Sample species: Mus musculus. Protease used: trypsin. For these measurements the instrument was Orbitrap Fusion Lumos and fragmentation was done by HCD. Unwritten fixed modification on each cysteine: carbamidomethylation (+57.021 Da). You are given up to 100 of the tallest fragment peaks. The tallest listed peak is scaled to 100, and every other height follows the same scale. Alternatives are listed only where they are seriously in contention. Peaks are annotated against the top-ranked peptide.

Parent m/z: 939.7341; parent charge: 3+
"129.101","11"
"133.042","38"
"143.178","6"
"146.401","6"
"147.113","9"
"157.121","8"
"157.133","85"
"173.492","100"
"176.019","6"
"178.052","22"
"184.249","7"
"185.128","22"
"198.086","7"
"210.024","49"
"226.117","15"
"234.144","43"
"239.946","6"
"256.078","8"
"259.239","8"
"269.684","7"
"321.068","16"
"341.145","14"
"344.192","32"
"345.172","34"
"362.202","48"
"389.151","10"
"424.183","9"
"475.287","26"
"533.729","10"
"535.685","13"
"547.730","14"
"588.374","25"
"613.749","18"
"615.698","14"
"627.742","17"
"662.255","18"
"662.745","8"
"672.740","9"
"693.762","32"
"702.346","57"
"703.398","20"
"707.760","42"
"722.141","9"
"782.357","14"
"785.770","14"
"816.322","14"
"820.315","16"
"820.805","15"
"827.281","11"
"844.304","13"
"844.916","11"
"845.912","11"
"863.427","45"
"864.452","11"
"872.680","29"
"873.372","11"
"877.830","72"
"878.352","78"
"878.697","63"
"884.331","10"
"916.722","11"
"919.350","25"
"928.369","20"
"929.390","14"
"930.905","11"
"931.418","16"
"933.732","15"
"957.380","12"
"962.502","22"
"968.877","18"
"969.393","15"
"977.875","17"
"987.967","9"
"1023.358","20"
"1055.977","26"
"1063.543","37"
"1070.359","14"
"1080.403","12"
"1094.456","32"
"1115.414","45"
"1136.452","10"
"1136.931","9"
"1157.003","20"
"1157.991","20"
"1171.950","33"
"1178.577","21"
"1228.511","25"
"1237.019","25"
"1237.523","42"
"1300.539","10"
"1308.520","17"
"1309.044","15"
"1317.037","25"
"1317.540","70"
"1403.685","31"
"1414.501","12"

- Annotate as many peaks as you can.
  m/z 147.113: y1
m/z 234.144: y2
m/z 362.202: y3
m/z 475.287: y4
m/z 588.374: y5
m/z 703.398: y6
m/z 863.427: y7
m/z 962.502: y8
m/z 1063.543: y9
m/z 1178.577: y10
m/z 1403.685: y12
m/z 702.346: y12(2+)
m/z 782.357: y13(2+)
m/z 930.905: y15(2+)
m/z 1055.977: y17(2+)
m/z 1157.003: y19(2+)
m/z 1237.019: y20(2+)
m/z 1317.037: y21(2+)
m/z 185.128: b2
m/z 844.304: b7
m/z 957.380: b8
m/z 1094.456: b9
m/z 547.730: b9(2+)
m/z 627.742: b10(2+)
m/z 1414.501: b11
m/z 707.760: b11(2+)
m/z 820.315: b13(2+)
m/z 877.830: b14(2+)
m/z 928.369: b15(2+)
m/z 977.875: b16(2+)
m/z 1115.414: b18(2+)
m/z 1171.950: b19(2+)
m/z 1228.511: b20(2+)
m/z 129.101: y1-H2O
m/z 344.192: y3-H2O
m/z 345.172: y3-NH3
m/z 1308.520: y21-NH3(2+)
m/z 919.350: b15-H2O(2+)
m/z 968.877: b16-H2O(2+)
m/z 157.133: a2
m/z 929.390: a8
m/z 933.732: precursor-H2O(3+)
m/z 226.117: internal-PQ
m/z 321.068: internal-CC
m/z 341.145: internal-PQD
m/z 389.151: internal-CDL
m/z 133.042: imm(C(cam))
m/z 1237.523: y20(2+) M+1
m/z 1317.540: y21(2+) M+1

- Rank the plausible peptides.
  AICCSDHLHCCPQDTVCDLIQSK
Conf.: 99%

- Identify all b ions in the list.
  b2, b7, b8, b9, b10, b11, b13, b14, b15, b16, b18, b19 and b20.

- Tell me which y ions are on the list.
  y1, y2, y3, y4, y5, y6, y7, y8, y9, y10, y12, y13, y15, y17, y19, y20 and y21.

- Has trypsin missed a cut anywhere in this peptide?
  Zero missed sites.

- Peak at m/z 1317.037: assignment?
  The peak at m/z 1317.037 is assigned to y21(2+), which represents the last 21 residues (CCSDHLHCCPQDTVCDLIQSK), charge 2+.